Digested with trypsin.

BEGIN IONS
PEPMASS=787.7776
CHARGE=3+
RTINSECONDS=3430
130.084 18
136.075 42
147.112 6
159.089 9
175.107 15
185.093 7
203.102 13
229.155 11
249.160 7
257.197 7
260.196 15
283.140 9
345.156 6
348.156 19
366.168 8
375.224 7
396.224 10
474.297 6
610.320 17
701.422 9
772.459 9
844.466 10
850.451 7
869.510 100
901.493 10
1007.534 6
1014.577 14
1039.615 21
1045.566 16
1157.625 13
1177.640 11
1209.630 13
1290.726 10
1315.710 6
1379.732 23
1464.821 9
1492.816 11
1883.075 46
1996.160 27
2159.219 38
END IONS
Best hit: TTYISQRPVYLGLPANLVDLK - 99%
Molecular formula: C109H177N27O31 | Calculated monoisotopic mass: 2360.3104 Da | Error: +0.2 ppm | Explained intensity: 78% | Measured neutral mass: 2360.311 Da
Assignments: 147.112 is y1, 260.196 is y2, 375.224 is y3, 474.297 is y4, 701.422 is y6, 772.459 is y7, 869.510 is y8, 1039.615 is y10, 1883.075 is y17, 1996.160 is y18, 2159.219 is y19, 203.102 is b2, 366.168 is b3, 1209.630 is b10, 1379.732 is b12, 1492.816 is b13, 130.084 is y1-NH3, 185.093 is b2-H2O, 348.156 is b3-H2O, 175.107 is a2, 1464.821 is a13, 283.140 is int PAN, 396.224 is int LPAN, 610.320 is int PANLVD, 136.075 is immonium Y